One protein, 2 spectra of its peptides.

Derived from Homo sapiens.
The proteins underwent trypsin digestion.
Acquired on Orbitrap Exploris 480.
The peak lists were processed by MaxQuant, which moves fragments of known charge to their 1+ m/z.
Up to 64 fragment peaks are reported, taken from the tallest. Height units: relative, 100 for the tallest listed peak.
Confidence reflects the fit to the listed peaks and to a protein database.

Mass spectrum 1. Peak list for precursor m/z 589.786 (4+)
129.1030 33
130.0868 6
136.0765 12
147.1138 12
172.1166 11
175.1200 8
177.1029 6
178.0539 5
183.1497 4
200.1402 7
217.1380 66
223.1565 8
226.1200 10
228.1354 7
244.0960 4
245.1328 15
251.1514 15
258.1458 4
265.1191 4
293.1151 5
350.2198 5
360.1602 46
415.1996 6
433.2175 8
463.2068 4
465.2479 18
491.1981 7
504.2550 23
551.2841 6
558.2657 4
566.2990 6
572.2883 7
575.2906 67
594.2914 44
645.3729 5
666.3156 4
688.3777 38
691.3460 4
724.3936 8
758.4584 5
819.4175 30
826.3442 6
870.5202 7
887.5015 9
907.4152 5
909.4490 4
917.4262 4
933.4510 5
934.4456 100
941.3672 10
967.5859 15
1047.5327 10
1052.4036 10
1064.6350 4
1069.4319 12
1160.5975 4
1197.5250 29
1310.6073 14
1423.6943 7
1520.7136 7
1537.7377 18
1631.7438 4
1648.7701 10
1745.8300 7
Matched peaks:
147.1138 → y(1)+
551.2841 → y(4)+
666.3156 → y(5)+
826.3442 → y(6)+
941.3672 → y(7)+
1069.4319 → y(8)+
1197.5250 → y(9)+
1310.6073 → y(10)+
1423.6943 → y(11)+
1537.7377 → y(12)+
251.1514 → b(2)+
350.2198 → b(3)+
465.2479 → b(4)+
594.2914 → b(5)+
691.3460 → b(6)+
933.4510 → b(8)+
129.1030 → y(1)-H2O+
130.0868 → y(1)-NH3+
258.1458 → y(2)-H2O+
1052.4036 → y(8)-NH3+
1520.7136 → y(12)-NH3+
1648.7701 → y(13)-NH3+
1745.8300 → y(14)-NH3+
223.1565 → a(2)+
566.2990 → a(5)+
Candidates, best first: {"HLVDEPQNLIKQN(deam)C(cam)DQFEK": "near certain"}

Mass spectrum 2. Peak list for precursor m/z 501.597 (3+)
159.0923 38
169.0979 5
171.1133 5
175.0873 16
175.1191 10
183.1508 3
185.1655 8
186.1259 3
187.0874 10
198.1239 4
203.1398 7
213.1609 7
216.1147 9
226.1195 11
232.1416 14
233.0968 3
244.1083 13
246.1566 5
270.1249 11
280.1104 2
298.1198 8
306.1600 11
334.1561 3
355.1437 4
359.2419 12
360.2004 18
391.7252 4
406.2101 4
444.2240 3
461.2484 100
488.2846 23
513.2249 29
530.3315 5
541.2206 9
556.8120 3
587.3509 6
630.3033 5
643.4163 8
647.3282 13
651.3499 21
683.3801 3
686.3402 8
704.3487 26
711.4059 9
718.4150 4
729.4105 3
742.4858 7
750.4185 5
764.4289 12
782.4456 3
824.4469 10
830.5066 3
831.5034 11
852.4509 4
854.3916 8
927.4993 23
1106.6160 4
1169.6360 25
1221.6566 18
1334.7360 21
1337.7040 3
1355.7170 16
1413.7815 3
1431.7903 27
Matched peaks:
175.1191 → y(1)+
246.1566 → y(2)+
359.2419 → y(3)+
488.2846 → y(4)+
651.3499 → y(5)+
764.4289 → y(6)+
927.4993 → y(7)+
556.8120 → y(8)++
1169.6360 → y(9)+
1355.7170 → y(10)+
334.1561 → b(2)+
852.4509 → b(6)+
1337.7040 → y(10)-H2O+
306.1600 → a(2)+
824.4469 → a(6)+
406.2101 → internal GK(cam)Y
159.0923 → Imm-W
Candidates, best first: {"FWGK(cam)YLYEIAR": "very likely"}

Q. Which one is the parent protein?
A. Albumin (ALB, P02769, Bos taurus).

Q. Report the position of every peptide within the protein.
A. FWGKYLYEIAR (157-167), HLVDEPQNLIKQNCDQFEK (402-420).

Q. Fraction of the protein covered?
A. Of the 607 residues in the protein, the peptides cover 30, or 5%.